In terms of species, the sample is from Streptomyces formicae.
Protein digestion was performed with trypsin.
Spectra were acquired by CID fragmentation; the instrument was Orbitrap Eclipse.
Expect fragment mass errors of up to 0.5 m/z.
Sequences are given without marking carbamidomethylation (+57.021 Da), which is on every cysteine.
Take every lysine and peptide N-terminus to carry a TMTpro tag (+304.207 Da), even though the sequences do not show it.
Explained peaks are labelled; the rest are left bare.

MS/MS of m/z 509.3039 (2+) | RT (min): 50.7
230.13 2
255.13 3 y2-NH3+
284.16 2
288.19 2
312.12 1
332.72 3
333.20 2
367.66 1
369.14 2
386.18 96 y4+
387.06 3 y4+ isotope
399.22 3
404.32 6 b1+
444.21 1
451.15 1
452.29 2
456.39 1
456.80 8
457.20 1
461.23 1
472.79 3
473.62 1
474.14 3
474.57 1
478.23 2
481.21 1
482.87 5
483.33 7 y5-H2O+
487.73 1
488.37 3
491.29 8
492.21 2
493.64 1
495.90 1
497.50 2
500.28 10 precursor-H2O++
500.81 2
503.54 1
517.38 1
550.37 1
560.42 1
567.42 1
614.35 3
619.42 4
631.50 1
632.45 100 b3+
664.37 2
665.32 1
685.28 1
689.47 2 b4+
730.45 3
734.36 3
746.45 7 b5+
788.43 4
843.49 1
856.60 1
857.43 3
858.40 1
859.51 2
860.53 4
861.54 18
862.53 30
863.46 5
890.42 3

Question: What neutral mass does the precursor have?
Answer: 1016.593 Da; that is (m/z − 1.00728) times 2.

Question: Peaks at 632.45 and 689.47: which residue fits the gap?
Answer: The match is glycine (G): gap 57.02, residue mass 57.02.

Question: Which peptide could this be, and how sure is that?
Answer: {"VLDGGPR": 0.99}

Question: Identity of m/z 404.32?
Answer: The peak at m/z 404.32 is b1+: the first residue (V), charge 1+.

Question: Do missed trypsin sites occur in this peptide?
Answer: Zero missed sites.

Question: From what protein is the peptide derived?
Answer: Radical SAM domain protein (KY5_6968c, A0A291QKE9), residues 339 to 345.

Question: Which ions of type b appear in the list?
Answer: b1, b3, b4 and b5.